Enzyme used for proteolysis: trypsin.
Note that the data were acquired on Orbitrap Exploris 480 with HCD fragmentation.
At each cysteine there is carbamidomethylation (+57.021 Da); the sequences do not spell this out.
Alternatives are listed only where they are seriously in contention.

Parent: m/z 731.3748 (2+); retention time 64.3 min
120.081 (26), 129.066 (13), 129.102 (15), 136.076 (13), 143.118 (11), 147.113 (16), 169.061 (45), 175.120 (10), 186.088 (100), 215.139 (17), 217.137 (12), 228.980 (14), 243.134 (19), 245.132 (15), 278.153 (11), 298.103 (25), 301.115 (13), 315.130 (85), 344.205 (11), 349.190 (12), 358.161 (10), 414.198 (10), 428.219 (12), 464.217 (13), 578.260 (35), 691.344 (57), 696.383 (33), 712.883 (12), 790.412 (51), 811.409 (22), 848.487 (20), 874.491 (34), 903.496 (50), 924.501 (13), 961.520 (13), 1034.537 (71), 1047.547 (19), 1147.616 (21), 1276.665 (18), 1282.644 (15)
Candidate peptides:
1) GQEIMLVINDAMK 0.99
Modified residues: none
Formula: C62H108N16O20S2
Monoisotopic mass: 1460.7367 Da
Precursor mass error: -1.1 ppm
Intensity explained: 71%
Backbone bonds with an ion: 11 of 12
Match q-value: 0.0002
Precursor neutral mass: 1460.735 Da
Order not fixed by the main ion series: G1-Q2
Fragment matches:
y1+ 147.113
y2+ 278.153
y3+ 349.190
y4+ 464.217
y5+ 578.260
y6+ 691.344
y7+ 790.412
y8+ 903.496
y9+ 1034.537
y10+ 1147.616
y11+ 1276.665
b2+ 186.088
b3+ 315.130
b4+ 428.219
y1-H2O+ 129.102
b2-NH3+ 169.061
b3-NH3+ 298.103
EI-CO internal 215.139
IM-CO internal 217.137
EI internal 243.134
IM internal 245.132
NDA internal 301.115
INDA internal 414.198